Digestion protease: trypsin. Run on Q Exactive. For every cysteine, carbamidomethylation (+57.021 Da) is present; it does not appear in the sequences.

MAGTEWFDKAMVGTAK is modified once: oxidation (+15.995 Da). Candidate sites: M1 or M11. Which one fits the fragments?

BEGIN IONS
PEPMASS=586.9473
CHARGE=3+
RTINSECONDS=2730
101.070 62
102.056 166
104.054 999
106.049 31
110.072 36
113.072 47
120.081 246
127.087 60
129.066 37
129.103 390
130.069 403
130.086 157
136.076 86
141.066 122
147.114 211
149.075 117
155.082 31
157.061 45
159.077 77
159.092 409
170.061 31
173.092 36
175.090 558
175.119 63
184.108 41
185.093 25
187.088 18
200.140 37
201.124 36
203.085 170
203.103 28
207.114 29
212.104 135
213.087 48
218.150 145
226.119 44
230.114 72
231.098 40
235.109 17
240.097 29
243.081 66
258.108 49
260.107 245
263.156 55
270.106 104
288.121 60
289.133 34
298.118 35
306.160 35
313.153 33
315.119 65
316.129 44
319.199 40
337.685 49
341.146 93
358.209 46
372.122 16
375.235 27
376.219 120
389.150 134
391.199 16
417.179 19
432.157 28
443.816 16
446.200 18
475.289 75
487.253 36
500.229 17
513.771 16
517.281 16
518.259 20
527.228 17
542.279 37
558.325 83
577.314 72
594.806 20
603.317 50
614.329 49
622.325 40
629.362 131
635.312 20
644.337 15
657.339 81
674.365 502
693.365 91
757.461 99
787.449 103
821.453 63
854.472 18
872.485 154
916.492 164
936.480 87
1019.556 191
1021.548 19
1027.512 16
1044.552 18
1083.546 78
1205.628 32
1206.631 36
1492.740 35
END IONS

Site: M11. Peptide: MAGTEWFDKAM[+15.9949]VGTAK. Putting the modification on M11 matches b2 at 203.085, b3 at 260.107 and y7 at 693.365; putting it on M1 does not.

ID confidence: 98%
Labelled peaks: 101.070 [int. AG-28] | 102.056 [Imm-E] | 104.054 [Imm-M] | 120.081 [Imm-F] | 129.066 [int. AG] | 129.103 [y1-18] | 130.086 [y1-17] | 141.066 [int. GT-18] | 147.114 [y1] | 155.082 [int. TA-18] | 159.077 [int. GT] | 159.092 [Imm-W] | 173.092 [int. TA] | 175.090 [a2] | 200.140 [y2-18] | 201.124 [y2-17] | 203.085 [b2] | 203.103 [int. TE-28] | 212.104 [int. AGT-18] | 213.087 [int. TE-18] | 218.150 [y2] | 230.114 [int. AGT] | 231.098 [int. TE] | 260.107 [b3] | 288.121 [int. GTE] | 298.118 [int. EW-18] | 316.129 [int. EW] | 319.199 [y3] | 358.209 [y4-18] | 376.219 [y4] | 391.199 [int. FDK] | 417.179 [int. TEW] | 475.289 [y5] | 542.279 [y10^2] | 558.325 [y6-64] | 603.317 [y11-64^2] | 622.325 [y6] | 629.362 [y7-64] | 635.312 [y11^2] | 693.365 [y7] | 757.461 [y8-64] | 821.453 [y8] | 872.485 [y9-64] | 936.480 [y9] | 1019.556 [y10-64] | 1083.546 [y10] | 1205.628 [y11-64] | 1206.631 [y11-64 isotope] | 1492.740 [y14-64]